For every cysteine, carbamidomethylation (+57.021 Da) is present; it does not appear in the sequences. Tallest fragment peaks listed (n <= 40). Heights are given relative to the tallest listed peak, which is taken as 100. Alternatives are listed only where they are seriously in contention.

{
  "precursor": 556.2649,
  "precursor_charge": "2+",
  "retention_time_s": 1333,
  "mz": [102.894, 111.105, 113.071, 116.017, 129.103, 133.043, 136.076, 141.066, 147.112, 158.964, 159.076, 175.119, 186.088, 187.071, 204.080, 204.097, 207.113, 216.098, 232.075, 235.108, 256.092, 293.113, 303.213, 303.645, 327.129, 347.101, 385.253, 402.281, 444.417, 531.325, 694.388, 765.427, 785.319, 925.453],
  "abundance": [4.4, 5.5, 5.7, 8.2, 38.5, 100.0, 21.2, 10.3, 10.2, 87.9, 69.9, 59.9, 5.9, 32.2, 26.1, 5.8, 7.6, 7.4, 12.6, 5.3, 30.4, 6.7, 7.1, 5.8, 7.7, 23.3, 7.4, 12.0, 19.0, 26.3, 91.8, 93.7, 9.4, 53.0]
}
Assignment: DACAYEVKR (0.99)
Chemical formula: C46H74N14O16S
Calculated mass: 1110.5128 Da
Precursor error: +2.2 ppm
Bond coverage: 7 of 8
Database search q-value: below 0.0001
Source protein: Aspartyl/glutamyl-tRNA(Asn/Gln) amidotransferase subunit B (gatB, A0A0B7GYJ2)
Protein positions: 237-245
Observed mass: 1110.515 Da
Order not shown by the fragments: D1-A2
Assigned peaks:
175.119  y1
303.213  y2
402.281  y3
531.325  y4
694.388  y5
765.427  y6
925.453  y7
187.071  b2
347.101  b3
385.253  y3-NH3
159.076  a2
204.080  internal-AC-CO
207.113  internal-AY-CO
232.075  internal-AC
235.108  internal-AY
293.113  internal-YE
133.043  immonium C(cam)
136.076  immonium Y

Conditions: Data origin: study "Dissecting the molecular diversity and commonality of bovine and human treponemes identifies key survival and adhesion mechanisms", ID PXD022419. The sample: material: cell pellet. enzyme=trypsin. The instrument used was Q Exactive.